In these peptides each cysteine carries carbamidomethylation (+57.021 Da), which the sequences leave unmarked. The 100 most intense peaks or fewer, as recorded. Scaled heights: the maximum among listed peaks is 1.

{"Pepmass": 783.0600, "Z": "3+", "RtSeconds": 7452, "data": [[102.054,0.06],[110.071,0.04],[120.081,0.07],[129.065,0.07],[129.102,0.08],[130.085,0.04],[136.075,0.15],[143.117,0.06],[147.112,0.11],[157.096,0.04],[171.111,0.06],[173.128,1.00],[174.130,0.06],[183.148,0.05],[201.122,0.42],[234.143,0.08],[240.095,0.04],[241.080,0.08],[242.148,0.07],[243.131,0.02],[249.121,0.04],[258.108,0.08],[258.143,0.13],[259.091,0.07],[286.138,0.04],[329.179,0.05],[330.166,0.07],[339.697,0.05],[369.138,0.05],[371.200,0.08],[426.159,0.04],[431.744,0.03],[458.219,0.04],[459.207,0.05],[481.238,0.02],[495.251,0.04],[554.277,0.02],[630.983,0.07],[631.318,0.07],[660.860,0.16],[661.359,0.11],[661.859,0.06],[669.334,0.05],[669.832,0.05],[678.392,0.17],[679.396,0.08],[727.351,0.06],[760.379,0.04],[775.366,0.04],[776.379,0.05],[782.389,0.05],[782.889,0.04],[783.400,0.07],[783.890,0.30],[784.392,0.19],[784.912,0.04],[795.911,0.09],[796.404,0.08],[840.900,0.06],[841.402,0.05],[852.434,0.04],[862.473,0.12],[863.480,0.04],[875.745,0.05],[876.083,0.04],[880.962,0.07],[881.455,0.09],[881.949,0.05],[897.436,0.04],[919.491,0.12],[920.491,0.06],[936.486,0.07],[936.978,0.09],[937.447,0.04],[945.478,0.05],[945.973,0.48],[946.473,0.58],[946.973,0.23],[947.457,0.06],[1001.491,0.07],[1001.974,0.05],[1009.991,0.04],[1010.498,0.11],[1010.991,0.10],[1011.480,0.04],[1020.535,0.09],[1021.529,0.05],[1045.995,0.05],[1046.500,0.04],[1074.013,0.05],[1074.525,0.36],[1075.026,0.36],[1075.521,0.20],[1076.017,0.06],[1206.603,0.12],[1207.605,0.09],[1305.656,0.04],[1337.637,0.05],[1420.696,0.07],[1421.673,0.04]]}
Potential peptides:
  SLEEQGLAVDVGETGPSPPIHSK, 99%
Molecular formula: C101H163N27O37
Precursor mass error: -5.2 ppm
Source protein: BSD domain-containing protein 1 (BSDC1, Q9NW68)
Protein's organism: Homo sapiens
Neutral mass: 2346.158 Da
Order taken from the database: S1-L2, G12-E13, P16-S17, P18-I20
Annotated peaks:
102.054 imm(E)
110.071 imm(H)
129.102 y1-18
130.085 y1-17
143.117 int GL-28
147.112 y1
157.096 int VG
171.111 int GL
173.128 a2
174.130 a2 isotope
201.122 b2
234.143 y2
240.095 int EQ-18
241.080 int EE-18
242.148 int GLA
243.131 int LE
258.108 int EQ
259.091 int EE
286.138 int AVD
330.166 b3
339.697 y6^2+
371.200 y3
431.744 y8^2+
459.207 b4
678.392 y6
679.396 y6 isotope
760.379 y15^2+
795.911 y16^2+
852.434 y17^2+
862.473 y8
863.480 y8 isotope
880.962 y18^2+
919.491 y9
920.491 y9 isotope
936.486 y19-17^2+
1020.535 y10
1021.529 y10 isotope
1074.013 y21^2+
1206.603 y12
1207.605 y12 isotope
1305.656 y13
1420.696 y14

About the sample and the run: The origin of the sample is Homo sapiens. Sample conditions: material: colorectal tissue, microdissected cells (FFPE); clinical group: adenoma. MS/MS fragmentation: HCD.